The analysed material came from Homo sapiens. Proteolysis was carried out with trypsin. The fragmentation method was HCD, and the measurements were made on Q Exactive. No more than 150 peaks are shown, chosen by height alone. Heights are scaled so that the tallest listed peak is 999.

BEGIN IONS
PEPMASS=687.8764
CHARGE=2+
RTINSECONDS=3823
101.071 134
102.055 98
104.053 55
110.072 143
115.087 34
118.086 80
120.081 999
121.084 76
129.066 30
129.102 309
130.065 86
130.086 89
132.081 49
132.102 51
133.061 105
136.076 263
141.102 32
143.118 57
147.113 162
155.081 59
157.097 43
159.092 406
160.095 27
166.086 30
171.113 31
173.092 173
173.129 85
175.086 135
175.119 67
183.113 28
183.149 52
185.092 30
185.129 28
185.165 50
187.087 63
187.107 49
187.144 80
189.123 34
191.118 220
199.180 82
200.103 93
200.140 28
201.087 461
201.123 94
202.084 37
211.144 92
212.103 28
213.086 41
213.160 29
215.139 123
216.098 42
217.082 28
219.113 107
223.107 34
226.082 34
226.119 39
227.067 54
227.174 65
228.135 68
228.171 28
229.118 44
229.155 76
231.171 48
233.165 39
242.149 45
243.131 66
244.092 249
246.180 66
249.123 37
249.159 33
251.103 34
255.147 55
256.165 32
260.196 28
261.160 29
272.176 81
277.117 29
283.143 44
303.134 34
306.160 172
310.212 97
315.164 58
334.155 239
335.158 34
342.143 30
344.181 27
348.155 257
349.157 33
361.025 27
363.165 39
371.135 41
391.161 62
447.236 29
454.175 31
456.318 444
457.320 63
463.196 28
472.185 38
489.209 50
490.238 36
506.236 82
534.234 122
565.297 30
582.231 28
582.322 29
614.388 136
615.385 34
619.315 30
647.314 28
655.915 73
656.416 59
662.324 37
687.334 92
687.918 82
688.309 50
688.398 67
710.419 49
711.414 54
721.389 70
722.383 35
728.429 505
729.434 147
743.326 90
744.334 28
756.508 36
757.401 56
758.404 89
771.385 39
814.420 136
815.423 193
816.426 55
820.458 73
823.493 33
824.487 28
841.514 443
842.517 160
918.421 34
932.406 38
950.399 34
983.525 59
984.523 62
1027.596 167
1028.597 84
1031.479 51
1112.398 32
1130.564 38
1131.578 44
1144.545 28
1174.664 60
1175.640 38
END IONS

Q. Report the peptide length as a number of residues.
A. The peptide has 12 residues.

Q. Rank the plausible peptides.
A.
#1 AEFWINGTPLVK - 99%

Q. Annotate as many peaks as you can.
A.
m/z 147.113: y1+
m/z 246.180: y2+
m/z 456.318: y4+
m/z 614.388: y6+
m/z 728.429: y7+
m/z 841.514: y8+
m/z 1027.596: y9+
m/z 1174.664: y10+
m/z 201.087: b2+
m/z 348.155: b3+
m/z 534.234: b4+
m/z 647.314: b5+
m/z 129.102: y1-H2O+
m/z 130.086: y1-NH3+
m/z 228.171: y2-H2O+
m/z 229.155: y2-NH3+
m/z 710.419: y7-H2O+
m/z 824.487: y8-NH3+
m/z 173.092: a2+
m/z 183.149: PL-CO internal
m/z 185.165: LV-CO internal
m/z 200.140: IN-CO internal
m/z 211.144: PL internal
m/z 213.160: LV internal
m/z 228.135: IN internal
m/z 249.123: EF-CO internal
m/z 277.117: EF internal
m/z 306.160: FW-CO internal
m/z 310.212: PLV internal
m/z 334.155: FW internal
m/z 447.236: FWI internal
m/z 463.196: EFW internal
m/z 102.055: imm E
m/z 120.081: imm F
m/z 159.092: imm W
m/z 121.084: imm F isotope
m/z 160.095: imm W isotope
m/z 335.158: FW internal isotope
m/z 349.157: b3+ isotope
m/z 457.320: y4+ isotope
m/z 615.385: y6+ isotope
m/z 729.434: y7+ isotope
m/z 842.517: y8+ isotope
m/z 1028.597: y9+ isotope

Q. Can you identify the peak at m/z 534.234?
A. Ion: b4+. m/z: 534.234. Corresponds to the first 4 residues (AEFW), charge 1+.

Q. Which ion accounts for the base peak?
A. m/z 120.081 is assigned as imm F, that is, the immonium ion of phenylalanine.